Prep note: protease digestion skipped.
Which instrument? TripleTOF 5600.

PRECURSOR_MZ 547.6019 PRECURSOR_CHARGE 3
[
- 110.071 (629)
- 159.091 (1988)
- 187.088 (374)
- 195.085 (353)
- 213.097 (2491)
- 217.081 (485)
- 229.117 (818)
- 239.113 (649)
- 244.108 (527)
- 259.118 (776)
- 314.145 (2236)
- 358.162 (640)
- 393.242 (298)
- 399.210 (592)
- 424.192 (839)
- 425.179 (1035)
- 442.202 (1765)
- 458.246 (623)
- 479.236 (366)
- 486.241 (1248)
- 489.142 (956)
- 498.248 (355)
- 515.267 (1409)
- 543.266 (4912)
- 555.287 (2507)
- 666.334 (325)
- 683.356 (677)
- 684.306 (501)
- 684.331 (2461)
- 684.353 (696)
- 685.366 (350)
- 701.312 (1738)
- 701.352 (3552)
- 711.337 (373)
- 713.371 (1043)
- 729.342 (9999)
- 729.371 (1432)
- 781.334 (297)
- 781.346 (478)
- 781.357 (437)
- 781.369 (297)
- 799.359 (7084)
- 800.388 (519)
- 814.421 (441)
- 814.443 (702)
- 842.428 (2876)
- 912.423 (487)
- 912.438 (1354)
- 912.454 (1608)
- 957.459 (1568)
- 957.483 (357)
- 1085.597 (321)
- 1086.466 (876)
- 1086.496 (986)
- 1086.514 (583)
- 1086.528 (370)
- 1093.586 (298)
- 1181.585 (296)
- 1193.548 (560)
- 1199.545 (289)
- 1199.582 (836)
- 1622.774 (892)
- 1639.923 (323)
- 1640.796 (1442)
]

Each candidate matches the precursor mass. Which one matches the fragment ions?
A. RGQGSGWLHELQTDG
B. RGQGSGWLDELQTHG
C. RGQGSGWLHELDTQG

Pick B, RGQGSGWLDELQTHG.

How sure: firm
Fragment ions:
y2	213.10
y3	314.15
y4	442.20
y5	555.29
y6	684.33
y7	799.36
y8	912.44
b4	399.21
b5	486.24
b6	543.27
b7	729.34
b8	842.43
b9	957.46
b9++	479.24
b10	1086.50
b11	1199.58
y2-H2O	195.09
y4-H2O	424.19
y4-NH3	425.18
y7-H2O	781.35
b7-H2O	711.34
b11-H2O	1181.59
a5	458.25
a6	515.27
a7	701.35
a8	814.42
p	1640.80
LD internal	229.12
TH internal	239.11
GW internal	244.11
LDE internal	358.16
imm. H	110.07
imm. W	159.09